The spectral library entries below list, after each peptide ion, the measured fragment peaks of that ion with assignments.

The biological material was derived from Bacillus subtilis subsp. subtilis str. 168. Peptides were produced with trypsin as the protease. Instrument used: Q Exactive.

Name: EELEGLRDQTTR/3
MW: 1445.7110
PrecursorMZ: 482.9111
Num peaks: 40
102.0555 134 a1
120.0801 33
129.1022 91
136.0758 122
143.1181 65
147.1129 99
148.0416 39
150.9882 134
158.0928 49 y1-NH3
167.0816 73
168.0639 32
169.1343 60
175.1194 225 y1
195.0769 158
197.1289 52
210.6123 322
213.0870 88
215.1394 136 internal EL-CO
224.0410 217
231.0983 244 a2
240.0353 68
241.0820 125 b2-H2O
242.0321 54
243.1337 95 internal EL
259.0934 117 b2
276.0734 107
276.1679 58 y2
354.1635 69 b3-H2O
388.7041 85 y6^2
442.2383 37 internal GLRD
505.2716 99 y4
516.2643 56
620.3002 100 y5
674.8962 35
946.5086 999 y8
1057.5367 219 y9-H2O
1075.5544 614 y9
1162.4994 50
1188.6323 322 y10
1190.3317 41
Confidence in the match: secure